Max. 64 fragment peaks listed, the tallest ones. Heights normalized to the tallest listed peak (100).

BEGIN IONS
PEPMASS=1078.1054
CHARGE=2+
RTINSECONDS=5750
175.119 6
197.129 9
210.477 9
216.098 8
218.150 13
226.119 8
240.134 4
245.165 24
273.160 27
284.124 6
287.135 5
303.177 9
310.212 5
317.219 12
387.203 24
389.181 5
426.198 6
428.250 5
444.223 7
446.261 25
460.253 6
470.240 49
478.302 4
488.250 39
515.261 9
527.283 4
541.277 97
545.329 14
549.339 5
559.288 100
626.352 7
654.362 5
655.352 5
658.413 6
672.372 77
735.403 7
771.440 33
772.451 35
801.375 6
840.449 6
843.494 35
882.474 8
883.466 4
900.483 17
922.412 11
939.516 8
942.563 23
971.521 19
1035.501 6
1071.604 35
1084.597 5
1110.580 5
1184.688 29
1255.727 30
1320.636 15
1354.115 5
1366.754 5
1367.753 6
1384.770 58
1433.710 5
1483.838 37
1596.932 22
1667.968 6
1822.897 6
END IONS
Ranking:
- [+26.0157]-VFNTALVEALEVANLVEVAK [fairly high, 85%]
Modifications: an acetaldehyde adduct on the N-terminus | Calculated monoisotopic mass: 2154.1936 Da | Mass error: +1.2 ppm | Explained intensity: 83% | Cleavages seen: 17 of 19 | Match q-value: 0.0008 | Protein match: Succinate dehydrogenase flavoprotein subunit (sdhA, Q0K8F9) | Location: 509-528 | Precursor neutral mass: 2154.196 Da | Order not fixed by the main ion series: V1-F2, A19-K20
Explained peaks:
- 559.288: b5
- 541.277: b5-H2O
- 672.372: b6
- 1384.770: y13
- 470.240: b4-H2O
- 488.250: b4
- 1483.838: y14
- 772.451: y7
- 1071.604: y10
- 843.494: y8
- 771.440: b7
- 1255.727: y12
- 1184.688: y11
- 273.160: b2
- 446.261: y4
- 387.203: b3
- 245.165: a2
- 942.563: y9
- 1596.932: y15
- 971.521: b9
- 900.483: b8
- 545.329: y5
- 218.150: y2
- 317.219: y3
- 882.474: b8-H2O
- 216.098: int NT
- 460.253: a4
- 1667.968: y16
- 1367.753: y13-NH3
- 658.413: y6
- 287.135: int NTA
- 654.362: b6-H2O
- 1366.754: y13-H2O
- 1084.597: b10
- 428.250: y4-H2O

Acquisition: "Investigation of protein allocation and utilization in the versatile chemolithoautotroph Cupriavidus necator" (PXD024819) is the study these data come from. The sample derives from Cupriavidus necator H16. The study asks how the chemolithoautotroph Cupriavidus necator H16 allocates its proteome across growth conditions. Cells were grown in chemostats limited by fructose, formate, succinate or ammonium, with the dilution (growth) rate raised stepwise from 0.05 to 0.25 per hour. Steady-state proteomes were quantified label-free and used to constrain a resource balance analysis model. Sample details: strain: H16 (DSM 428); genome: GCA_000009285.2; material: whole cells; setting: chemostat steady state; medium: minimal medium, ammonium limitation (fructose carbon source); dilution rate: 0.25 per hour. The proteins underwent trypsin digestion. Fragmentation: HCD; instrument: Q Exactive HF.